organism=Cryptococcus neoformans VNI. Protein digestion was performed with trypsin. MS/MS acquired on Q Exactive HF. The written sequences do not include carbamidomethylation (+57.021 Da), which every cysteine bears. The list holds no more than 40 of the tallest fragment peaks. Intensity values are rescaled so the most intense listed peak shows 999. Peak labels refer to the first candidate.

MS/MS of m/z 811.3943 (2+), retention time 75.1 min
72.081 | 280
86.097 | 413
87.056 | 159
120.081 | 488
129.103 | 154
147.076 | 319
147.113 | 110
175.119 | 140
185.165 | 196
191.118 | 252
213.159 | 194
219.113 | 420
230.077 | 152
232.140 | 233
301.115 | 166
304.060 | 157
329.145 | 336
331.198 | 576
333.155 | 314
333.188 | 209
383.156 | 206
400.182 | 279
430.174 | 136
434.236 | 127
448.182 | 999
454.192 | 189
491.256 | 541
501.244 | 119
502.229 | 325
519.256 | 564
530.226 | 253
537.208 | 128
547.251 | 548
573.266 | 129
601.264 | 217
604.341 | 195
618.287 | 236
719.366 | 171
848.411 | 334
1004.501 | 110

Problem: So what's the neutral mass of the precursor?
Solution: That works out to 1620.774 Da: (m/z − 1.00728) × 2.

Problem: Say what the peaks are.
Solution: 72.08 -> V immonium; 86.10 -> L/I immonium; 87.06 -> N immonium; 120.08 -> F immonium; 175.12 -> y1; 191.12 -> a2; 219.11 -> b2; 230.08 -> int(ND); 232.14 -> y2; 301.12 -> int(AND); 329.15 -> int(NDV); 333.16 -> b3; 333.19 -> y3; 400.18 -> int(ANDV); 430.17 -> b4-H2O; 434.24 -> y4; 448.18 -> b4; 491.26 -> y5; 519.26 -> a5; 530.23 -> b5-NH3; 547.25 -> b5; 601.26 -> b6-NH3; 604.34 -> y6; 618.29 -> b6; 719.37 -> y7; 848.41 -> y8; 1004.50 -> y10

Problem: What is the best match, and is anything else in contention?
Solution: FANDVAGVEDLGTTGR, 0.99